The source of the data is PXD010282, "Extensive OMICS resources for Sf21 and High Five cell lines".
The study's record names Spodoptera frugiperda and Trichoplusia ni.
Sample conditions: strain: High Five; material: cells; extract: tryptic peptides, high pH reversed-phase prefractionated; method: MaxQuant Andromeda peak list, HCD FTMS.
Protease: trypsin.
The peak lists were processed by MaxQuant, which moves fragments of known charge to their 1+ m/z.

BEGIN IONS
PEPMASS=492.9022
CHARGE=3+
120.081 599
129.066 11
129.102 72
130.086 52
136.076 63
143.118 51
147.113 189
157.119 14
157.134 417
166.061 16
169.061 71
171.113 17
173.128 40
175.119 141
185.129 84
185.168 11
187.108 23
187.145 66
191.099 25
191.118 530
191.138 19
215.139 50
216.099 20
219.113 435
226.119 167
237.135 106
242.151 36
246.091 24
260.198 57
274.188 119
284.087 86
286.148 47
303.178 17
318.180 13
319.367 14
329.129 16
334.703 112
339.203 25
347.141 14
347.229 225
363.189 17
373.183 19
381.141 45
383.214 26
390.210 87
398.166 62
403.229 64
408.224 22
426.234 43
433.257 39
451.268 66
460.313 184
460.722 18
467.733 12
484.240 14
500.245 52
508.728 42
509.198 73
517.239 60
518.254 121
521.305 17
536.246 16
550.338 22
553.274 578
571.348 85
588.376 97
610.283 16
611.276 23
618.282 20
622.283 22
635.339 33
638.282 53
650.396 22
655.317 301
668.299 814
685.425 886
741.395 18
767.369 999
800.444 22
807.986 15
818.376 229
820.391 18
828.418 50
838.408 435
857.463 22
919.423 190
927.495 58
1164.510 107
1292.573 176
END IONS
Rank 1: ALGAMNTYHDEVR
Assignment confidence: very strong, 99%
Lower-ranked matches: nothing close
Formula: C62H97N19O21S | Precursor error: +1.4 ppm | Bonds covered: 11 of 12 | From protein: leucine--tRNA ligase (LOC113508534, A0A7E5X4Q3) | Residues: 543-555 | Taxon: Trichoplusia ni | Order taken from the database: A1-L2
Fragment ions:
136.076	Y immonium
157.134	a2
175.119	y1
185.129	b2
242.151	b3
274.188	y2
329.129	internal MNT-H2O
347.141	internal MNT
403.229	y3
500.245	y4-H2O
508.728	y8-NH3++
517.239	y8++
518.254	y4
618.282	y10++
638.282	y5-NH3
655.317	y5
818.376	y6
919.423	y7
1164.510	y9
1292.573	y11